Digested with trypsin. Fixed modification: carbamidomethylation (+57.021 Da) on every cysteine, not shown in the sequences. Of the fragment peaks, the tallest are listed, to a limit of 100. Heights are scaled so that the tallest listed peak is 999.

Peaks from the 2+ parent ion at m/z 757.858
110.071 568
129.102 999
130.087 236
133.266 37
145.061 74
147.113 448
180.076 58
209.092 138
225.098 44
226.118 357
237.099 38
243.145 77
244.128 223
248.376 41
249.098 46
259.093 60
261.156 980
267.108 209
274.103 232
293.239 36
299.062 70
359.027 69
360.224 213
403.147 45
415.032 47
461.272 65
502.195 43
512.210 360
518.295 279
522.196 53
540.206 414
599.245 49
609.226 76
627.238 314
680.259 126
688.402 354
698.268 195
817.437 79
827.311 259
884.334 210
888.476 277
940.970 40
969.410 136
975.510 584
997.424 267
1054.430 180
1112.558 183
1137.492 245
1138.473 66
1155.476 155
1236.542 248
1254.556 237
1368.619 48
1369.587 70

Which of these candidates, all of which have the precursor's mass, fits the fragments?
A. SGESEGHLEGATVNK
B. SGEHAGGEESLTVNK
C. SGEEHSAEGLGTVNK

Which one? C, SGEEHSAEGLGTVNK.

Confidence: 99%
What each peak is:
- 110.071: imm(H)
- 129.102: y1-H2O
- 130.087: y1-NH3
- 145.061: b2
- 147.113: y1
- 225.098: int HS
- 243.145: y2-H2O
- 244.128: y2-NH3
- 249.098: int EH-H2O
- 259.093: int EE
- 261.156: y2
- 267.108: int EH
- 274.103: b3
- 360.224: y3
- 403.147: b4
- 461.272: y4
- 512.210: a5
- 518.295: y5
- 522.196: b5-H2O
- 540.206: b5
- 599.245: a6
- 609.226: b6-H2O
- 627.238: b6
- 680.259: b7-H2O
- 688.402: y7
- 698.268: b7
- 817.437: y8
- 827.311: b8
- 884.334: b9
- 888.476: y9
- 975.510: y10
- 997.424: b10
- 1054.430: b11
- 1112.558: y11
- 1137.492: b12-H2O
- 1155.476: b12
- 1236.542: b13-H2O
- 1254.556: b13
- 1368.619: b14